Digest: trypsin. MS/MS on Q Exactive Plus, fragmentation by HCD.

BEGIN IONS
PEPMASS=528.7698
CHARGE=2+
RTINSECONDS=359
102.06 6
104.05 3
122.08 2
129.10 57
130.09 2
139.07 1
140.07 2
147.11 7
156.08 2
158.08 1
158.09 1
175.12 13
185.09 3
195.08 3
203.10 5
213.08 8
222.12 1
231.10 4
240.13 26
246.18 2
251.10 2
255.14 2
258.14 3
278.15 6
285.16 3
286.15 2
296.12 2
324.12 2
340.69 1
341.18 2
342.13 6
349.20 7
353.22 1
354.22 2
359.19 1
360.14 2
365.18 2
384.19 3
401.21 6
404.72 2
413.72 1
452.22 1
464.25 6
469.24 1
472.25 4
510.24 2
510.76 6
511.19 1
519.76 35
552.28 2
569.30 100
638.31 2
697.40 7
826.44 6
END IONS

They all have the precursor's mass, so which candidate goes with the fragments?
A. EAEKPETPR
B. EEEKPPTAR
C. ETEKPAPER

C; ETEKPAPER. b and y ions that find a matching peak: 2 for A, 2 for B and 12 for C.

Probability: 0.99
Fragment annotation: 175.12 (y1+) | 401.21 (y3+) | 472.25 (y4+) | 569.30 (y5+) | 285.16 (y5++) | 697.40 (y6+) | 349.20 (y6++) | 826.44 (y7+) | 413.72 (y7++) | 464.25 (y8++) | 231.10 (b2+) | 360.14 (b3+) | 158.09 (y1-NH3+) | 286.15 (y2-H2O+) | 384.19 (y3-NH3+) | 552.28 (y5-NH3+) | 340.69 (y6-NH3++) | 404.72 (y7-H2O++) | 213.08 (b2-H2O+) | 342.13 (b3-H2O+) | 638.31 (b6-H2O+) | 102.06 (a1+) | 203.10 (a2+) | 519.76 (precursor-H2O++) | 240.13 (internal EK-H2O) | 258.14 (internal EK) | 341.18 (internal TEK-H2O) | 359.19 (internal TEK)